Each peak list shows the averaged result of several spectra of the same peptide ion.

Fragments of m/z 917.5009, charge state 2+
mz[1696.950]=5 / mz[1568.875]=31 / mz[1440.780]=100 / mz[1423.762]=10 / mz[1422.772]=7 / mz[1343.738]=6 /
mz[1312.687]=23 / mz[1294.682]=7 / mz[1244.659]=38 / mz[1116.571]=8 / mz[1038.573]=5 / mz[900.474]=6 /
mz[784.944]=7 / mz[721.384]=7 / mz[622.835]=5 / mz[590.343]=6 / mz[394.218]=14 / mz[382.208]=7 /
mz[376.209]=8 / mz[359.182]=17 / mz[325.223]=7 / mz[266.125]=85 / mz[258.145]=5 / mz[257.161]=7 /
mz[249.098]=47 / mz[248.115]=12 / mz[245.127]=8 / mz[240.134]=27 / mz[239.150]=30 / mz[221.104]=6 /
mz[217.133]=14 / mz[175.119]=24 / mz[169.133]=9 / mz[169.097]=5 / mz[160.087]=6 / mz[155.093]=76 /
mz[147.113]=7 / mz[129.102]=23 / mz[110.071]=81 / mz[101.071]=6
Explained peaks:
immonium Q 101.07
immonium H 110.07
y1-H2O 129.10
y1 147.11
int. PA 169.10
b2-H2O 248.12
b2-NH3 249.10
int. QK 257.16
b2 266.13
int. KPV 325.22
b3-H2O 376.21
b3 394.22
b5 590.34
y12++ 622.84
y7 721.38
y15++ 784.94
y12 1244.66
y13 1343.74
y14-H2O 1422.77
y14-NH3 1423.76
y14 1440.78
y15 1568.88
y16 1696.95
Proposed peptide: HQKPVPALNQPGGIVEK and a sodium ion in place of a proton (+21.982 Da), position not fixed by the fragments - very likely
Protein: Large ribosomal subunit protein uL24 (rplX, P60624); Position in protein: 45-61; Protein's organism: Escherichia coli

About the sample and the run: The sample under study is from Escherichia coli. Fragmented by HCD.